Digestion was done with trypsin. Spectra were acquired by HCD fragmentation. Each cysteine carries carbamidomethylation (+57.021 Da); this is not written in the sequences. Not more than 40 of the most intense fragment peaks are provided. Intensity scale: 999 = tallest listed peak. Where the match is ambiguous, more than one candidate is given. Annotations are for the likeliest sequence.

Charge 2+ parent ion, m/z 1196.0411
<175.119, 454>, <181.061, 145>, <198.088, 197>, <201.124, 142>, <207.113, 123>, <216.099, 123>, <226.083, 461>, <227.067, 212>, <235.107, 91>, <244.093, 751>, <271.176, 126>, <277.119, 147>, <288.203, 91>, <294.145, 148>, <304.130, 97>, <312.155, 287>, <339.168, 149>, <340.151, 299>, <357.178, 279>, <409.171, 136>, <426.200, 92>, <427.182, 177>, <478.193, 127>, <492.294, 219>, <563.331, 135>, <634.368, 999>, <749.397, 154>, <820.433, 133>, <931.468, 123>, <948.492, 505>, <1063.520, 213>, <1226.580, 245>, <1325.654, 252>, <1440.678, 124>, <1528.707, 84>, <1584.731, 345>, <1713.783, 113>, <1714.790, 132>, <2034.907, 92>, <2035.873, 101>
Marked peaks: y1 at 175.119, internal IS at 201.124, internal SF-28 at 207.113, a2 at 216.099, b2-18 at 226.083, b2-17 at 227.067, internal SF at 235.107, b2 at 244.093, y2-17 at 271.176, internal FE at 277.119, y2 at 288.203, b3-18 at 339.168, b3-17 at 340.151, b3 at 357.178, b4-18 at 426.200, b4-17 at 427.182, internal YDQA at 478.193, y4 at 492.294, y5 at 563.331, y6 at 634.368, y7 at 749.397, y8 at 820.433, y9-17 at 931.468, y9 at 948.492, y10 at 1063.520, y11 at 1226.580, y12 at 1325.654, y13 at 1440.678, y15 at 1584.731, y16 at 1713.783, y16 13C at 1714.790, y19 at 2034.907
Interpretation: QDISSFEGSDVYDQADAAGFIR
ID confidence: firm, 99%
Alternatives: -
Modifications: none; Chemical formula: C103H151N27O39; Intensity explained: 86%; Backbone bonds with an ion: 16 of 21; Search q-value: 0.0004